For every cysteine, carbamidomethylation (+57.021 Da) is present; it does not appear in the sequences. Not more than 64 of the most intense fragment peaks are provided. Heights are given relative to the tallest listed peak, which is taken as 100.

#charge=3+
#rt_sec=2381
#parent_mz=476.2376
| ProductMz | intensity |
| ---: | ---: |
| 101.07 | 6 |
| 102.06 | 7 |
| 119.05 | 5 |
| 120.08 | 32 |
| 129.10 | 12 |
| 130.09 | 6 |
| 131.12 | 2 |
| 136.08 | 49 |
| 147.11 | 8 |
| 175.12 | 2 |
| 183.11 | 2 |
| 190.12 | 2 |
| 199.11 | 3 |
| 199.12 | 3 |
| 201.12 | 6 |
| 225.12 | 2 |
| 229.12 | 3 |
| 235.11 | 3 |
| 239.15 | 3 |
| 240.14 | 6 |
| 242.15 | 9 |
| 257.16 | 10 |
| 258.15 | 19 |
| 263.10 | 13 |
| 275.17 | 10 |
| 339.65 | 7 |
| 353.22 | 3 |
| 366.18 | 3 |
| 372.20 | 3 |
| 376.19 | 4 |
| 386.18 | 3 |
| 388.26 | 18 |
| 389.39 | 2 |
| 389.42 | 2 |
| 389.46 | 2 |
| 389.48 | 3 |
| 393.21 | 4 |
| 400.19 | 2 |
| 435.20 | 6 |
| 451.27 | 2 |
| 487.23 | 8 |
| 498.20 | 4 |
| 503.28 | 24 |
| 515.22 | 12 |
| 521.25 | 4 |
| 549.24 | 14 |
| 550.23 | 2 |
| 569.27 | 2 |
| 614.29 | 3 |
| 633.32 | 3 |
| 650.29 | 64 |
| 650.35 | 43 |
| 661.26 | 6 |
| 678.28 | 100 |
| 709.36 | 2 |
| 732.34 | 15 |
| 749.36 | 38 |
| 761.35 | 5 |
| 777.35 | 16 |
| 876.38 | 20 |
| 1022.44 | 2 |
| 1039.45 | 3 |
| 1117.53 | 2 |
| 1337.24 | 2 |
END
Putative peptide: YDRNEVFDLQK - 0.99
Mods: none | Formula: C63H95N17O21 | Calculated monoisotopic mass: 1425.6888 Da | Bonds covered: 8 of 10 | Measured neutral mass: 1425.691 Da
Fragment matches: {"147.11": "y1", "275.17": "y2", "388.26": "y3", "503.28": "y4", "650.35": "y5", "435.20": "b3", "549.24": "b4", "678.28": "b5", "339.65": "b5++", "777.35": "b6", "1039.45": "b8", "129.10": "y1-H2O", "130.09": "y1-NH3", "257.16": "y2-H2O", "258.15": "y2-NH3", "633.32": "y5-NH3", "661.26": "b5-NH3", "521.25": "a4", "650.29": "a5", "749.36": "a6", "201.12": "internal EV-CO", "229.12": "internal EV", "235.11": "internal FD-CO", "242.15": "internal LQ", "263.10": "internal FD", "376.19": "internal EVF", "386.18": "internal DRN", "400.19": "internal RNE", "515.22": "internal DRNE", "101.07": "immonium Q", "102.06": "immonium E", "120.08": "immonium F", "136.08": "immonium Y"}

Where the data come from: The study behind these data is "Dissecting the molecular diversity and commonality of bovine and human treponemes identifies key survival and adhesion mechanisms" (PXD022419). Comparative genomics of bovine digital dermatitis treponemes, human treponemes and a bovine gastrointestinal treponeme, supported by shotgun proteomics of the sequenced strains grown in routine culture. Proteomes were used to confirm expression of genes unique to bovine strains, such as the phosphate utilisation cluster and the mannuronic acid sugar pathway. Recorded for this sample: organism: Treponema phagedenis; material: cell pellet. Proteins were subjected to digestion with trypsin. The peptides were measured on Q Exactive.